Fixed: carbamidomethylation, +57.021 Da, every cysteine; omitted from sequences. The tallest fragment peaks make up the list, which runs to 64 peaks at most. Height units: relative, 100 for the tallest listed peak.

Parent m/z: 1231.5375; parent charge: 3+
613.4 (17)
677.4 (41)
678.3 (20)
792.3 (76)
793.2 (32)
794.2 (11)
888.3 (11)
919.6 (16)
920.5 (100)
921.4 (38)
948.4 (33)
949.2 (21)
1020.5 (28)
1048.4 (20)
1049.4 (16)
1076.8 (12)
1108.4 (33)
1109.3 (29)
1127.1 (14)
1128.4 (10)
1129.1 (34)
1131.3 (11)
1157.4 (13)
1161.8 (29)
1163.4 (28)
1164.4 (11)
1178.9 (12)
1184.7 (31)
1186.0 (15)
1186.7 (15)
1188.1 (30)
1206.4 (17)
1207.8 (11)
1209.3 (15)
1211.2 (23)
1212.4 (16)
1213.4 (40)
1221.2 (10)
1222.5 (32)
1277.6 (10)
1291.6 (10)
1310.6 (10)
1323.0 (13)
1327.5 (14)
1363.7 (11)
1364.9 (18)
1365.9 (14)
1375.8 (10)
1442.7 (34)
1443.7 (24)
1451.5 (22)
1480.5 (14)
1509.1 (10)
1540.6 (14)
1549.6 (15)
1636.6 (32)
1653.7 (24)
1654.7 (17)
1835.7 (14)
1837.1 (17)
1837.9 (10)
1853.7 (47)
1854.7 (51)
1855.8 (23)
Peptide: TENFDALEEYLNTITVEECAEICGVDPEEM[+15.9949]R
How sure: almost certain, 99%
Mods: oxidation on M30
Chemical formula: C154H238N38O61S3
Calculated monoisotopic mass: 3691.5852 Da
Error: +1.5 ppm
Matched intensity: 46%
Cleavages seen: 9 of 30
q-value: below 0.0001
Neutral mass: 3691.591 Da
Order not fixed by the main ion series: T1-E9, Y10-L11, N12-T13, T15-V16, E17-I22, G24-V25, P27-R31
Explained peaks: y5 = 677.4 | y6 = 792.3 | y8 = 948.4 | y9 = 1108.4 | y15 2+ = 920.5 | y17 2+ = 1020.5 | y18 2+ = 1076.8 | y20 2+ = 1184.7 | y22 2+ = 1323.0 | b13 = 1540.6 | b14 = 1653.7 | b16 = 1853.7 | b26 2+ = 1509.1 | b14-NH3 = 1636.6 | y24 2+ or b25 2+ = 1451.5 | y6 isotope = 793.2 | y8 isotope = 949.2 | y9 isotope = 1109.3 | b14 isotope = 1654.7 | b16 isotope = 1854.7

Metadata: The sample was prepared from Eubacterium limosum. Digestion was done with trypsin. Instrument used: Orbitrap Fusion. MS2 resolution: low (0.5 m/z tolerance).